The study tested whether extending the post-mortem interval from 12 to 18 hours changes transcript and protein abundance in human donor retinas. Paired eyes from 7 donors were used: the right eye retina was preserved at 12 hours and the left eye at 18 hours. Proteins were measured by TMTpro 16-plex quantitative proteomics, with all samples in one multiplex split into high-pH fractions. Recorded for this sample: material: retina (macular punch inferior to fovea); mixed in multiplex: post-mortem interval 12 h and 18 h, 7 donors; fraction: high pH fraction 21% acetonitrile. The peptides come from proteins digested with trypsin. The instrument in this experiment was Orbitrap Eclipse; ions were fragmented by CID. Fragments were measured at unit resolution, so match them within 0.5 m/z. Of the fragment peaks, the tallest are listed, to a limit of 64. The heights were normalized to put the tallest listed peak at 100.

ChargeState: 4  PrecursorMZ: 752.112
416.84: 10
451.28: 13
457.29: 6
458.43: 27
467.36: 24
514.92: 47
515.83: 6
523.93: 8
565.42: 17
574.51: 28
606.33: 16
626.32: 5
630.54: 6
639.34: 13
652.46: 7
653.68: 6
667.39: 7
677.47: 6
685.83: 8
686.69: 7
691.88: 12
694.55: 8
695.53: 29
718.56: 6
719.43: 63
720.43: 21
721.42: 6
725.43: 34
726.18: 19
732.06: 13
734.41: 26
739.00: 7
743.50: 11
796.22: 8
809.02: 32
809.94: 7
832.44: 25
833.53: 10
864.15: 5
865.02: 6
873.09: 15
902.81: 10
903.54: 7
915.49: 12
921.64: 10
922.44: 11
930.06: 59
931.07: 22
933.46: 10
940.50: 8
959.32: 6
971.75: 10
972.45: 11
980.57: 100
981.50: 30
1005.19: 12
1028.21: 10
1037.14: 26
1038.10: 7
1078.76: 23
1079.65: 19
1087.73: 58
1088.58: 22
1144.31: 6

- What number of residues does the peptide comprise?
  Residue count: 23.

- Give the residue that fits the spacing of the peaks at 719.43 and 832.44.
  Delta = 113.01; match: leucine or isoleucine (L/I) (residue mass 113.08).

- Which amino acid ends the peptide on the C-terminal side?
  That is histidine (H).

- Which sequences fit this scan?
  * (tmtpro)-EGDIITLTNQIDENWYEGM(ox)LHGH, probability 0.99

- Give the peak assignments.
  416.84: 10 ?
451.28: 13 ?
457.29: 6 ?
458.43: 27 ?
467.36: 24 ?
514.92: 47 ?
515.83: 6 ?
523.93: 8 ?
565.42: 17 ?
574.51: 28 ?
606.33: 16 b3
626.32: 5 ?
630.54: 6 ?
639.34: 13 ?
652.46: 7 ?
653.68: 6 ?
667.39: 7 y6
677.47: 6 ?
685.83: 8 ?
686.69: 7 ?
691.88: 12 y17+++
694.55: 8 ?
695.53: 29 ?
718.56: 6 ?
719.43: 63 b4
720.43: 21 b4 isotope
721.42: 6 ?
725.43: 34 y18+++
726.18: 19 ?
732.06: 13 ?
734.41: 26 ?
739.00: 7 ?
743.50: 11 ?
796.22: 8 y7
809.02: 32 y13++
809.94: 7 ?
832.44: 25 b5
833.53: 10 b5 isotope
864.15: 5 ?
865.02: 6 ?
873.09: 15 y14++
902.81: 10 ?
903.54: 7 ?
915.49: 12 b6-H2O
921.64: 10 ?
922.44: 11 ?
930.06: 59 y15++
931.07: 22 ?
933.46: 10 b6
940.50: 8 ?
959.32: 6 y8
971.75: 10 ?
972.45: 11 ?
980.57: 100 y16++
981.50: 30 ?
1005.19: 12 ?
1028.21: 10 ?
1037.14: 26 y17++
1038.10: 7 ?
1078.76: 23 ?
1079.65: 19 ?
1087.73: 58 y18++
1088.58: 22 ?
1144.31: 6 y19++

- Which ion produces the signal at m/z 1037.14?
  The ion y17++ gives the peak at m/z 1037.14; it corresponds to the last 17 residues (LTNQIDENWYEGMLHGH), charge 2+.

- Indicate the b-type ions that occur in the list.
  b3, b4, b5 and b6.

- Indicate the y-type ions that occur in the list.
  y6, y7, y8, y13, y14, y15, y16, y17, y18 and y19.